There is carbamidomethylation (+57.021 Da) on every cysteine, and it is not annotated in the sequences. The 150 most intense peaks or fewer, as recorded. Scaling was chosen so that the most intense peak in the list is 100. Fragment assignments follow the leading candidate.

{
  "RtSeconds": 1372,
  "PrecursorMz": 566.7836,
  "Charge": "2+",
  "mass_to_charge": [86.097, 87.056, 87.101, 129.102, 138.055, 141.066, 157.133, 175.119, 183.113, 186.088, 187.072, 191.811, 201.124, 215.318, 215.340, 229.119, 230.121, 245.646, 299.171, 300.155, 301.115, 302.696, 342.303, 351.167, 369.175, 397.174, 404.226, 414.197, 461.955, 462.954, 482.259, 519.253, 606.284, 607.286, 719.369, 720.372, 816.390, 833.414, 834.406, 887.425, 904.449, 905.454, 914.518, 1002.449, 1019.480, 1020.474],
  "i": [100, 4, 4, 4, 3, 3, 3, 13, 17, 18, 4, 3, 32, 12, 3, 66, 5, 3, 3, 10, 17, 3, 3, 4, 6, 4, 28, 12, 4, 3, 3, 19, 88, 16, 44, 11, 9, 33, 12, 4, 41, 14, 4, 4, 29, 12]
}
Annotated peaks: 175.12 -> y1 | 404.23 -> y3 | 519.25 -> y4 | 606.28 -> y5 | 719.37 -> y6 | 833.41 -> y7 | 904.45 -> y8 | 1019.48 -> y9 | 229.12 -> b2 | 300.16 -> b3 | 414.20 -> b4 | 816.39 -> y7-NH3 | 887.43 -> y8-NH3 | 1002.45 -> y9-NH3 | 397.17 -> b4-NH3 | 201.12 -> a2 | 186.09 -> int AN | 187.07 -> int DA | 299.17 -> int ANL | 301.12 -> int DAN | 86.10 -> immonium L/I | 87.06 -> immonium N | 87.10 -> immonium L/I isotope | 230.12 -> b2 isotope | 607.29 -> y5 isotope | 720.37 -> y6 isotope | 905.45 -> y8 isotope
Proposed sequence: IDANLSDTQR
Conf.: 0.99
Calculated monoisotopic mass: 1131.5520 Da
Mass error: +0.6 ppm
Explained intensity: 86%
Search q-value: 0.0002
Order not fixed by the main ion series: T8-Q9

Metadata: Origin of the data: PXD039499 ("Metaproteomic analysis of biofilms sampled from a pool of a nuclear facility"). Biofilms were scraped from the walls of a nuclear facility storage pool at four locations. Each sample was analysed once by metaproteomics to identify taxa and compare the functions of the two main genera. Sample conditions: organism: biofilm bacterial community (Sphingomonas, Caulobacter, Acidovorax); material: biofilm scraped from pool wall; setting: storage pool for radioactive materials in a nuclear facility. The digesting enzyme was trypsin. Source instrument: Q Exactive HF.